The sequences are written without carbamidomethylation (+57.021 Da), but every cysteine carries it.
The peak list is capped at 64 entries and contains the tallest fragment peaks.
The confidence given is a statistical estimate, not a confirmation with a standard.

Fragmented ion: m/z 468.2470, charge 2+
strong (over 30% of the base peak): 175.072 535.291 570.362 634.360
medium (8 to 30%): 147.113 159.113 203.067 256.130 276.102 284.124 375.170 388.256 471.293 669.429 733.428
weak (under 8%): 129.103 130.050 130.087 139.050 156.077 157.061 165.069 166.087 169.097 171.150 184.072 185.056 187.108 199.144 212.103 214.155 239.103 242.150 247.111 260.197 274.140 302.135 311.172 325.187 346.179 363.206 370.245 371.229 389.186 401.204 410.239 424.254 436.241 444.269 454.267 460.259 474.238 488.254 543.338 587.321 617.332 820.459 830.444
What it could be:
1. DSVVM[Oxidation]QIK (secure, 99%)
Mods: oxidation on M5
Share of listed intensity explained: 89%
Backbone bonds with an ion: 7 of 7
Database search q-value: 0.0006
Measured neutral mass: 934.479 Da
Order not shown by the fragments: none
Fragment annotation: 129.10 -> y1-18, 130.09 -> y1-17, 147.11 -> y1, 159.11 -> int SV-28, 169.10 -> int SV-18, 171.15 -> int VV-28, 175.07 -> a2, 185.06 -> b2-18, 187.11 -> int SV, 199.14 -> int VV, 203.07 -> b2, 214.16 -> int QI-28, 242.15 -> int QI, 247.11 -> int VM[Oxidation], 260.20 -> y2, 274.14 -> a3, 276.10 -> int M[Oxidation]Q, 284.12 -> b3-18, 302.14 -> b3, 346.18 -> int VVM[Oxidation], 370.25 -> y3-18, 371.23 -> y3-17, 375.17 -> int VM[Oxidation]Q, 388.26 -> y3, 389.19 -> int M[Oxidation]QI, 401.20 -> b4, 471.29 -> y4-64, 474.24 -> int VVM[Oxidation]Q, 488.25 -> int VM[Oxidation]QI, 535.29 -> y4, 570.36 -> y5-64, 617.33 -> y5-17, 634.36 -> y5, 669.43 -> y6-64, 733.43 -> y6, 820.46 -> y7

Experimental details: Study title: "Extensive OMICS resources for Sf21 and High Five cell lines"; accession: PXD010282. The study's record names Spodoptera frugiperda and Trichoplusia ni. The sample: strain: High Five; material: cells; extract: tryptic peptides, high pH reversed-phase prefractionated; method: MaxQuant Andromeda peak list, HCD FTMS. Peptides were produced with trypsin as the protease. Charge deconvolution was applied to those fragments whose charge was readable.